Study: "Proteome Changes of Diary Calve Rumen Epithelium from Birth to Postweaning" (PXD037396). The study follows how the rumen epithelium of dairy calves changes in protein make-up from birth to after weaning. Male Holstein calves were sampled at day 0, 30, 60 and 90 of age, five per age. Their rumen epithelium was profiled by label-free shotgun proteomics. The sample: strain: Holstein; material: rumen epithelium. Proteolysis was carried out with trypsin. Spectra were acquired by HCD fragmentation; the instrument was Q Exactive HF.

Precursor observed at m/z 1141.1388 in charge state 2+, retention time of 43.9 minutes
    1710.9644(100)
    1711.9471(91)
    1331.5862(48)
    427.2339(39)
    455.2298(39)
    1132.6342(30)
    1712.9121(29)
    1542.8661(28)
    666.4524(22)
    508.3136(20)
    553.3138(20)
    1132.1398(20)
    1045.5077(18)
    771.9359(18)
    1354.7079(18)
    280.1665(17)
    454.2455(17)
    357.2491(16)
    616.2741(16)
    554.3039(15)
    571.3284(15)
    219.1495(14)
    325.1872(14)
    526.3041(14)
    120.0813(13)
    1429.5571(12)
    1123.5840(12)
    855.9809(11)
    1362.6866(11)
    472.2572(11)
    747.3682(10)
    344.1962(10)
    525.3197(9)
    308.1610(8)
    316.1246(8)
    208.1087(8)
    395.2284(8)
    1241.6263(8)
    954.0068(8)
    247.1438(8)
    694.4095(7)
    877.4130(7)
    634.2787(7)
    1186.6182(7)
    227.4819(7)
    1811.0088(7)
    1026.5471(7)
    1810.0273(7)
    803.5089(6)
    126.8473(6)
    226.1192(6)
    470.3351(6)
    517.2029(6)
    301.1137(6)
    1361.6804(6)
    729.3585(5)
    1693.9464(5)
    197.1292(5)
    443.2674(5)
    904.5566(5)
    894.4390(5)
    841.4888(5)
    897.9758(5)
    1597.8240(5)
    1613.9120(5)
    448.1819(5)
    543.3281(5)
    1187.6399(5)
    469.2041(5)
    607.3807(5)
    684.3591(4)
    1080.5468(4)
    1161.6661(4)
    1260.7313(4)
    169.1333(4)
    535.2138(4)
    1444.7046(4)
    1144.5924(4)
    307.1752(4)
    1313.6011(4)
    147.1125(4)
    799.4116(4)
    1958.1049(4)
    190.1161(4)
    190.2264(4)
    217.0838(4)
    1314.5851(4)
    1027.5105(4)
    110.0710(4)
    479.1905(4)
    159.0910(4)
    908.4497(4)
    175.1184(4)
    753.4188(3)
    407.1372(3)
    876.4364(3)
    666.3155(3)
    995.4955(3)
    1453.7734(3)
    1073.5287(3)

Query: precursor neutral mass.
2280.263 Da, which is the difference m/z − 1.00728 multiplied by 2.

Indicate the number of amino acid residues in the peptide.
21 residues long.

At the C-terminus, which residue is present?
It is lysine (K).

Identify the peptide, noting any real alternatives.
QPVFVPAPGQVQETHPVLPLK
Conf.: very high
Not ruled out: none

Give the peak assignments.
110.0710 H immonium, 120.0813 F immonium, 147.1125 y1, 169.1333 internal PV-CO, 197.1292 internal PV, 208.1087 b2-H2O, 219.1495 internal VF-CO, 226.1192 b2, 247.1438 internal VF, 307.1752 b3-H2O, 308.1610 b3-NH3, 325.1872 b3, 344.1962 internal PVF, 357.2491 y3, 443.2674 internal PVFV, 454.2455 b4-H2O, 455.2298 b4-NH3, 470.3351 y4, 472.2572 b4, 543.3281 a5, 553.3138 b5-H2O, 554.3039 b5-NH3, 571.3284 b5, 666.4524 y6, 771.9359 y14++, 799.4116 b15-H2O++, 803.5089 y7, 855.9809 y16++, 897.9758 b17-NH3++, 904.5566 y8, 954.0068 b18-H2O++, 1132.1398 prec-H2O++, 1132.6342 prec-NH3++, 1161.6661 y10, 1260.7313 y11, 1542.8661 y14, 1597.8240 b15-H2O, 1613.9120 y15, 1693.9464 y16-NH3, 1710.9644 y16, 1810.0273 y17